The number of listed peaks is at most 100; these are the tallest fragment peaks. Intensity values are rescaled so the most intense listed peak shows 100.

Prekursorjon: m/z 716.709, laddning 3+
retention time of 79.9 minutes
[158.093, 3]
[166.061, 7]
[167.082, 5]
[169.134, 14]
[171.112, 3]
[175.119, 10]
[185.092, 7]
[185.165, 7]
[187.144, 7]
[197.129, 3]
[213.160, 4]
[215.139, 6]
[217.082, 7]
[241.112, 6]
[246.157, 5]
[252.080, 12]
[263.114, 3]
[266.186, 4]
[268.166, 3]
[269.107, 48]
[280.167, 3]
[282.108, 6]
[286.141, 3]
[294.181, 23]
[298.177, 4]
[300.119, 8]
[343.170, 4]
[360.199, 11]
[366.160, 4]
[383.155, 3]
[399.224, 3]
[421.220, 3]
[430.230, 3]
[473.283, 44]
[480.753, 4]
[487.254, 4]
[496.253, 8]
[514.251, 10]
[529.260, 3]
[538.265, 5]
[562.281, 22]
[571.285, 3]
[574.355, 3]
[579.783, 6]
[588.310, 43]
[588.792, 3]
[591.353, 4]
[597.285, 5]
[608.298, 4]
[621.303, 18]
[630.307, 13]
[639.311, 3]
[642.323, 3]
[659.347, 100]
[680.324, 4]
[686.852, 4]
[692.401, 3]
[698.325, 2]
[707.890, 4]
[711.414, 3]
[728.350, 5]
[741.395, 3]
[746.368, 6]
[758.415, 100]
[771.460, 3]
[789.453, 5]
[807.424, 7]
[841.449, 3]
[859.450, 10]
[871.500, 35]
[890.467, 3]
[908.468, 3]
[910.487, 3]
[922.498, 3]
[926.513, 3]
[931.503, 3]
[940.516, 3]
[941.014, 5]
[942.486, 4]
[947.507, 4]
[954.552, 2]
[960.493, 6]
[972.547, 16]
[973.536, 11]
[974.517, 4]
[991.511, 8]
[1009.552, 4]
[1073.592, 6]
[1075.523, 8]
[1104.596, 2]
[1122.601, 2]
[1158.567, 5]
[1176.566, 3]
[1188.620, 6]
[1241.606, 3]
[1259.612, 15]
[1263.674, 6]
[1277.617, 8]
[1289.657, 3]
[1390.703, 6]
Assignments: y1 (175.12) | y2 (246.16) | y3 (360.20) | y4 (473.28) | y5 (588.31) | y6 (659.35) | y7 (758.42) | y8 (871.50) | y9 (972.55) | y10 (1073.59) | y11 (1188.62) | y12 (1289.66) | y18++ (940.52) | b2 (269.11) | b3 (366.16) | b5 (562.28) | b7 (746.37) | b8 (859.45) | b8++ (430.23) | b9 (960.49) | b9++ (480.75) | b10 (1075.52) | b10++ (538.27) | b11 (1176.57) | b11++ (588.79) | b12 (1277.62) | b12++ (639.31) | b13 (1390.70) | y1-NH3 (158.09) | y3-NH3 (343.17) | y5-NH3 (571.29) | y6-NH3 (642.32) | y7-NH3 (741.40) | y18-H2O++ (931.50) | b7-H2O (728.35) | b8-H2O++ (421.22) | b9-H2O (942.49) | b10-H2O++ (529.26) | b11-H2O (1158.57) | b11-H2O++ (579.78) | b12-H2O (1259.61) | b12-H2O++ (630.31) | b13-H2O++ (686.85) | a2 (241.11) | internal-PS-H2O (167.08) | internal-PV-CO (169.13) | internal-VA (171.11) | internal-PS (185.09) | internal-LV-CO (185.17) | internal-LT-CO (187.14) | internal-PV (197.13) | internal-LV (213.16) | internal-LT (215.14) | internal-TD (217.08) | internal-PSL-H2O (280.17) | internal-VAD (286.14) | internal-PPV (294.18) | internal-PSL (298.18) | internal-PSLT (399.22) | internal-PSLTD (514.25) | internal-PPVPSL (591.35) | y18++ iso1 (941.01)
Peptide: MHPPVPSLTDTTLVADLNAR (prob. 99%)
Elemental formula: C93H154N26O30S; Bond coverage: 16 of 19; Taxon: Myxococcus xanthus; Residues whose order the peaks leave open: M1-H2, P4-V5, P6-S7

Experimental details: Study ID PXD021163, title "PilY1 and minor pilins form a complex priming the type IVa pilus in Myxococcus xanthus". Species sampled: Myxococcus xanthus DK 1622. The enzyme used for digestion was trypsin. The peptides were measured on Q Exactive.